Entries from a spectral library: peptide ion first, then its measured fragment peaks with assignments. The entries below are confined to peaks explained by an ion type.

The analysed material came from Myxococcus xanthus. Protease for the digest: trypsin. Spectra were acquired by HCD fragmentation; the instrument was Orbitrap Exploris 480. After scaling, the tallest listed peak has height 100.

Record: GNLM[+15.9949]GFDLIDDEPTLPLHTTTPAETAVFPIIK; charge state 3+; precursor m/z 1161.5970
260.198, 31.27 <y2>; 285.155, 82.49 <b3>; 373.280, 27.98 <y3>; 415.169, 13.93 <b4-17>; 432.190, 46.70 <b4>; 467.160, 23.62 <internal M[+15.9949]GFD>
470.334, 90.26 <y4>; 617.401, 42.34 <y5>; 619.260, 36.14 <b6-17>; 636.284, 27.64 <b6>; 736.418, 14.52 <y14-17^2>; 751.307, 28.25 <b7>
787.503, 14.59 <y7>; 847.366, 34.64 <b8-17>; 864.397, 38.79 <b8>; 918.512, 83.45 <y17^2>; 960.454, 15.02 <b9-17>; 977.477, 19.77 <b9>
1074.118, 65.50 <y20^2>; 1129.629, 20.90 <y21-18^2>; 1138.638, 23.64 <y21^2>; 1185.681, 62.94 <y11>; 1196.156, 26.65 <y22^2>; 1253.658, 100.00 <y23^2>
1286.730, 21.22 <y12>; 1310.212, 74.86 <y24^2>; 1366.734, 42.27 <y25^2>; 1424.261, 69.07 <y26^2>; 1488.817, 26.52 <y14>; 1497.804, 22.89 <y27^2>
1517.299, 17.24 <y28-18^2>; 1526.306, 71.73 <y28^2>; 1625.913, 14.71 <y15>; 1626.908, 20.21 <y15 iso1>; 1836.042, 41.25 <y17>
Estimated confidence: 99%